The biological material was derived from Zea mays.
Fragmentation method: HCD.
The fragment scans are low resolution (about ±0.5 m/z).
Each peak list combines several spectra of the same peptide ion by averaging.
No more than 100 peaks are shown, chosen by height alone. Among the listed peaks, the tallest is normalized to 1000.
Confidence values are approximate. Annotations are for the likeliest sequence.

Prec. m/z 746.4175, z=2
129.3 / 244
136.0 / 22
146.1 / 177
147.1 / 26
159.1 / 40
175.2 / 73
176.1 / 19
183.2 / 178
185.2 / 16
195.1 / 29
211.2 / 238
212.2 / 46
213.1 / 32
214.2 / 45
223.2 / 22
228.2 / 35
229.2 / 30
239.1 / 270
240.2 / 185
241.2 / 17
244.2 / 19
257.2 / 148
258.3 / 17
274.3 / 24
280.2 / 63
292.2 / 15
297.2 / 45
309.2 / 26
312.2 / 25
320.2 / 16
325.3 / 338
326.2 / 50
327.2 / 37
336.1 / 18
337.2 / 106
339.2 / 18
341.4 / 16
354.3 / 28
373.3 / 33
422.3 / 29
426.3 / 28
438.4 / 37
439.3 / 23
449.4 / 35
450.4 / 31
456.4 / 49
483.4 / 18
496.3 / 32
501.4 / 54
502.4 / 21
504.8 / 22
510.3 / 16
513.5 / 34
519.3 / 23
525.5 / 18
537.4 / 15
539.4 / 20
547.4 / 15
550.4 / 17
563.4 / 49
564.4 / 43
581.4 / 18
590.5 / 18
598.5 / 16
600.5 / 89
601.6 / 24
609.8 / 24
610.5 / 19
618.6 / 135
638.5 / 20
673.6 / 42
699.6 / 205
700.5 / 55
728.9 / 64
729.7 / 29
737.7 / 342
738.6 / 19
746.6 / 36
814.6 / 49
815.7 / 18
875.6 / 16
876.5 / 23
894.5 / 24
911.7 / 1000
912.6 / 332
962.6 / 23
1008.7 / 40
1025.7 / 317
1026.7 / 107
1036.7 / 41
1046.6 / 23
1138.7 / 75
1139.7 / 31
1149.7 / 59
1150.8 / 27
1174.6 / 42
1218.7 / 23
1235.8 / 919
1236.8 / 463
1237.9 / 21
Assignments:
911.7 → y8
1235.8 → y11
1236.8 → y11 isotope
737.7 → prec-H2O^2+
912.6 → y8 isotope
1025.7 → y9
239.1 → b2-H2O
699.6 → y6
257.2 → b2
618.6 → y11^2+
1026.7 → y9 isotope
337.2 → b3-NH3
600.5 → y5
1138.7 → y10
175.2 → y1
700.5 → y6 isotope
501.4 → y4
563.4 → b5-H2O
456.4 → y8^2+
814.6 → y7
1008.7 → y9-NH3
449.4 → b4-H2O
513.5 → y9^2+
373.3 → y3
1139.7 → y10 isotope
354.3 → b3
274.3 → y2
894.5 → y8-NH3
601.6 → y5 isotope
1218.7 → b11
502.4 → y4 isotope
815.7 → y7 isotope
581.4 → b5
First choice: QQPLNPDVVQVVR
Assignment confidence: 0.99
Elemental formula: C65H110N20O20
Residues the ladder does not order: none